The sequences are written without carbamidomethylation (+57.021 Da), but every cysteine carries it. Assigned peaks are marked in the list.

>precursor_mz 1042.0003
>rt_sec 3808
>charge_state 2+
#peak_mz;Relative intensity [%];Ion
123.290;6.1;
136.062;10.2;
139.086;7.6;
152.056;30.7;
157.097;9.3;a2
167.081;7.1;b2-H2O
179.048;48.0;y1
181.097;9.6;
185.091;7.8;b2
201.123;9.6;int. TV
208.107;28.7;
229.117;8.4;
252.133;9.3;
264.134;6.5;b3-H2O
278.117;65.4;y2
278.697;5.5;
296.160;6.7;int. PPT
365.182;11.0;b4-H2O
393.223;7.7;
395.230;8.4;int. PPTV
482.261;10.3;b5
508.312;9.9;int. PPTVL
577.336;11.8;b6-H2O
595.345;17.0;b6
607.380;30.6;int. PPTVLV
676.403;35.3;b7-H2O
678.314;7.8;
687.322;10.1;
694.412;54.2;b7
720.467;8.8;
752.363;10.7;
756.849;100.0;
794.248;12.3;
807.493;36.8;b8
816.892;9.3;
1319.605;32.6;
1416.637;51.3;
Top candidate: SPPTVLVICGPGNNGGDGLVC
Estimated probability: 90%
Alternative assignments: none
Intensity explained: 51%
Protein match: NAD(P)H-hydrate epimerase (NAXE, Q8NCW5)
Protein positions: 107-127
Taxon: Homo sapiens
Neutral mass: 2081.986 Da
Termini: one end was not made by the enzyme
Order taken from the database: S1-P2, P3-V5, C9-L19

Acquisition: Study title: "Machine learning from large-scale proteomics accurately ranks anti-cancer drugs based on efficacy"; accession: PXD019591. Organism of origin: Homo sapiens. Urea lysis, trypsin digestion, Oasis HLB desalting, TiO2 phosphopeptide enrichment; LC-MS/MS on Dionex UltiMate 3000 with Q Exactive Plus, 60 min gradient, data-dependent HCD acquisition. Conditions of this sample: material: cancer cell line. Digestion protease: trypsin. The instrument was Q Exactive Plus.